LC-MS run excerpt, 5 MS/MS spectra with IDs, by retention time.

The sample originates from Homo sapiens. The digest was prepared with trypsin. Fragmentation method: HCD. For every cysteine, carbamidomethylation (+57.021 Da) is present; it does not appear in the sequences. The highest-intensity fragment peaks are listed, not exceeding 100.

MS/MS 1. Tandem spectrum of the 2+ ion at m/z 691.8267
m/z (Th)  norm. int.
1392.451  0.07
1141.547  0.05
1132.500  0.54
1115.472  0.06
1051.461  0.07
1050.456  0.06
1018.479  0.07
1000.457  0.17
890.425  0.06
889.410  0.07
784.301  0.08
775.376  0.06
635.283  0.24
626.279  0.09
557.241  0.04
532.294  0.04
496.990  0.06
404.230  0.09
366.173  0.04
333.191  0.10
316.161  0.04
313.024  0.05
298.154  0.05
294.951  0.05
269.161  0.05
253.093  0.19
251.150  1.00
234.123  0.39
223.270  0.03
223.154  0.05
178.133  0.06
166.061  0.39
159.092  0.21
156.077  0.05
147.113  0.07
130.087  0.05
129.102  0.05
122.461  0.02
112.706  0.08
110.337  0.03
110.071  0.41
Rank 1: IHN[Deamidated]QNNEQAWK (0.95)
Cleavages seen: 9 of 10
Identified fragments: 110.07: imm(H); 129.10: y1-H2O; 130.09: y1-NH3; 147.11: y1; 159.09: imm(W); 223.15: a2; 251.15: b2; 253.09: int HN[Deamidated]; 316.16: y2-NH3; 333.19: y2; 366.17: b3; 404.23: y3; 532.29: y4; 626.28: y10-H2O^2; 635.28: y10^2; 775.38: y6; 889.41: y7; 1000.46: y8-NH3; 1050.46: b9; 1051.46: b9 iso1; 1115.47: y9-NH3; 1132.50: y9

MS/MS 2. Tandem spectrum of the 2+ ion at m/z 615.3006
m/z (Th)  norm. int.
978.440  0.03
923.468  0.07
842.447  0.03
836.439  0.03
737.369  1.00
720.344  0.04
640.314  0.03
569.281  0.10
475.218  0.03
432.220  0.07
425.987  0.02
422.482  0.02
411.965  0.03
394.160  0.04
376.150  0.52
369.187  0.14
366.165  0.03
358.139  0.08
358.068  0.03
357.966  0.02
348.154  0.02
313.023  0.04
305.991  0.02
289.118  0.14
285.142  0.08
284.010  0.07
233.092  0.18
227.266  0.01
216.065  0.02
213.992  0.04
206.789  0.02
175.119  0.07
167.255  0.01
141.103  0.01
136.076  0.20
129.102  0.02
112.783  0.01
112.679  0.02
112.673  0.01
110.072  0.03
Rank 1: [Acetyl]-TYSVPAHQER (0.99)
Cleavages seen: 7 of 9
Identified fragments: 110.07: imm(H); 136.08: imm(Y); 175.12: y1; 289.12: b2-H2O; 366.17: a3; 369.19: y6^2; 376.15: b3-H2O; 394.16: b3; 432.22: y3; 475.22: b4-H2O; 569.28: y4; 640.31: y5; 720.34: y6-NH3; 737.37: y6; 836.44: y7; 923.47: y8

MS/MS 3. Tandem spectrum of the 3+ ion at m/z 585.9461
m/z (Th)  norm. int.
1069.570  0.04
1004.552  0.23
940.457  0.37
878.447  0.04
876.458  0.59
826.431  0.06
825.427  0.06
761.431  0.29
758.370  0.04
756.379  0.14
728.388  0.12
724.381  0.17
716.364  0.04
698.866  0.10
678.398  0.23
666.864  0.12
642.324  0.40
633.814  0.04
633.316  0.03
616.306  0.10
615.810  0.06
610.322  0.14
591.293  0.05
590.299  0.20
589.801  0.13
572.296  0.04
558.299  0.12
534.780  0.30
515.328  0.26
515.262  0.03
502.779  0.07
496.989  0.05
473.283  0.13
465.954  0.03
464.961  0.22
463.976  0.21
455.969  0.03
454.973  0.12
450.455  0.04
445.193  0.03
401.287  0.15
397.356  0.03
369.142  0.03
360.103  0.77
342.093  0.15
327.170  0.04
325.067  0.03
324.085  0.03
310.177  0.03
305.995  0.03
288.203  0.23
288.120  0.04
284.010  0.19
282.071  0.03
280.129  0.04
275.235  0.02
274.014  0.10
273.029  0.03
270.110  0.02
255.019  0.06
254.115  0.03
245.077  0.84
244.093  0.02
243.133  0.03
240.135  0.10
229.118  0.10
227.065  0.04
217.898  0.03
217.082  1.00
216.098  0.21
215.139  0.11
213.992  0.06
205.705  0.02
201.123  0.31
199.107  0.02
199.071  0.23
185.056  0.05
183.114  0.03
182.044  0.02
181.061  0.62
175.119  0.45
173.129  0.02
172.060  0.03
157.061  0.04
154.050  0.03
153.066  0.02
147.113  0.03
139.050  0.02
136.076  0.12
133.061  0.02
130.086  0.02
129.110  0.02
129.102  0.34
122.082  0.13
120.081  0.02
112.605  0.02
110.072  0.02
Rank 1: DEDISQKDM[Oxidation]YNIIR (0.99)
Cleavages seen: 11 of 13
Identified fragments: 136.08: imm(Y); 173.13: int IS-CO; 175.12: y1; 183.11: int IS-H2O; 201.12: int IS; 216.10: int SQ; 217.08: a2; 227.07: b2-H2O; 229.12: int DI; 245.08: b2; 288.20: y2; 342.09: b3-H2O; 360.10: b3; 401.29: y3; 445.19: int EDIS; 502.78: y8-CH4SO^2; 515.33: y4; 534.78: y8^2; 589.80: y9-H2O^2; 590.30: y9-NH3^2; 610.32: y10-CH4SO^2; 633.32: y10-H2O^2; 633.81: y10-NH3^2; 642.32: y10^2; 666.86: y11-CH4SO^2; 678.40: y5; 698.87: y11^2; 724.38: y12-CH4SO^2; 756.38: y12^2; 761.43: y6-CH4SO; 825.43: y6; 876.46: y7-CH4SO; 940.46: y7; 1004.55: y8-CH4SO

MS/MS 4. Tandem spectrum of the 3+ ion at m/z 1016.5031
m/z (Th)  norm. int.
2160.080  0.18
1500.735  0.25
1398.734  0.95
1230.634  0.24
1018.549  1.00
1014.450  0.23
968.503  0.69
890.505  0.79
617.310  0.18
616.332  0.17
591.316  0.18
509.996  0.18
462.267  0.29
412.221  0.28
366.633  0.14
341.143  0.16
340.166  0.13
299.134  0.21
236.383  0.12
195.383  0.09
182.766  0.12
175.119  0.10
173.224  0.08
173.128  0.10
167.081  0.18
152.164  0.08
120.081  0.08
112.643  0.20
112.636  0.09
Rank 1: ENLDPSNLMPPPNQTPAPDQPFALSTVR with an M+1 precursor (0.90)
Cleavages seen: 8 of 27
Identified fragments: 120.08: imm(F); 175.12: y1; 299.13: int PSN; 341.14: int PDQ; 462.27: y4; 890.51: y8; 968.50: y18^2; 1014.45: b9; 1018.55: y9; 1230.63: y11; 1398.73: y13

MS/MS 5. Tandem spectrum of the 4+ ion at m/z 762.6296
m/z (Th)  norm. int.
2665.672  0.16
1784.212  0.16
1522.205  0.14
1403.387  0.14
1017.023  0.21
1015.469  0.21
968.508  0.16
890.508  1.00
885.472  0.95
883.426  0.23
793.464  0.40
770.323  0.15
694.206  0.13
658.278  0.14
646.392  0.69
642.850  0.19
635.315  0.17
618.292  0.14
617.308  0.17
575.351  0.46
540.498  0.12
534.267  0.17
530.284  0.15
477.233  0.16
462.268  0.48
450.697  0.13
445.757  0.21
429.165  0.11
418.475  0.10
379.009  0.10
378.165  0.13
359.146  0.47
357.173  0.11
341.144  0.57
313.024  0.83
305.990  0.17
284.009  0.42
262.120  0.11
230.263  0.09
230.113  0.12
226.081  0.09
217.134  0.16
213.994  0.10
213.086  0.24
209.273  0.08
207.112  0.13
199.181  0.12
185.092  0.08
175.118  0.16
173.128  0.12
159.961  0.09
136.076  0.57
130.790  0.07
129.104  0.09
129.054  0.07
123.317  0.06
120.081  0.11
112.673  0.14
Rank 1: ENLDPSNLMPPPNQTPAPDQPFALSTVR with an M+1 precursor (0.90)
Cleavages seen: 11 of 27
Identified fragments: 120.08: imm(F); 175.12: y1; 226.08: b2-H2O; 341.14: int PDQ; 357.17: b3; 445.76: y8^2; 462.27: y4; 534.27: int PPPNQ; 575.35: y5; 635.32: int PPPNQT; 646.39: y6; 770.32: b7; 793.46: y7; 883.43: b8; 890.51: y8; 968.51: y18^2; 1017.02: y19^2